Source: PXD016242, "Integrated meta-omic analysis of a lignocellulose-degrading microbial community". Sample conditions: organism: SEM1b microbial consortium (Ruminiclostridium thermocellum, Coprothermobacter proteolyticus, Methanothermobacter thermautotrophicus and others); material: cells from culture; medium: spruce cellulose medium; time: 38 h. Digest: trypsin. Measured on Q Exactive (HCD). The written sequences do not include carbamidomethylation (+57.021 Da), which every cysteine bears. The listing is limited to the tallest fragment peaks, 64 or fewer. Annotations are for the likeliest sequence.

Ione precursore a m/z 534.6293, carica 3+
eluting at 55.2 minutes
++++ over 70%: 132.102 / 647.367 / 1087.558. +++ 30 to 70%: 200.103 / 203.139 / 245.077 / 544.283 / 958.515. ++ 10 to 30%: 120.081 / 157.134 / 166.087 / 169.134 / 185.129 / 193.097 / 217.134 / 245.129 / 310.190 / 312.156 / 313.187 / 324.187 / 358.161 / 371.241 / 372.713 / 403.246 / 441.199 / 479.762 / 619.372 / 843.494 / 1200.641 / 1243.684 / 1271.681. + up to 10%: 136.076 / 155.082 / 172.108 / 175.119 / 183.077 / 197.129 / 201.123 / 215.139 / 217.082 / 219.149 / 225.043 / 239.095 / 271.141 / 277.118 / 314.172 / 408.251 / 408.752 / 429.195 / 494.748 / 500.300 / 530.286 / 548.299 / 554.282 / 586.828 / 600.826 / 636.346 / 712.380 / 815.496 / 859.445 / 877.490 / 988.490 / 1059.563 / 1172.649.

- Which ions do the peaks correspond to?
  132.102 -> y1 +L, 203.139 -> y2 +A, 403.246 -> b3 +VFR, 500.300 -> b4 +P, 647.367 -> b5 +F, 324.187 -> b5²⁺, 372.713 -> b6²⁺ +P, 843.494 -> b7 +V, 958.515 -> b8 +D, 479.762 -> b8²⁺, 1087.558 -> b9 +E, 544.283 -> b9²⁺, 1200.641 -> b10 +L, 600.826 -> b10²⁺, 1271.681 -> b11 +A, 636.346 -> b11²⁺, 185.129 -> y2-H2O, 313.187 -> y3-H2O, 314.172 -> y3-NH3, 219.149 -> a2, 619.372 -> a5, 815.496 -> a7, 1059.563 -> a9, 1172.649 -> a10, 1243.684 -> a11, 169.134 -> int PV-CO, 172.108 -> int AQ-CO, 197.129 -> int PV, 200.103 -> int AQ, 217.082 -> int DE-CO, 217.134 -> int PF-CO, 245.077 -> int DE, 245.129 -> int PF, 271.141 -> int AQA, 312.156 -> int PVD, 358.161 -> int DEL, 441.199 -> int PVDE, 548.299 -> int FRPF, 554.282 -> int PVDEL, 120.081 -> Imm-F

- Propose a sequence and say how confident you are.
  VFRPFPVDELAQAL, 99%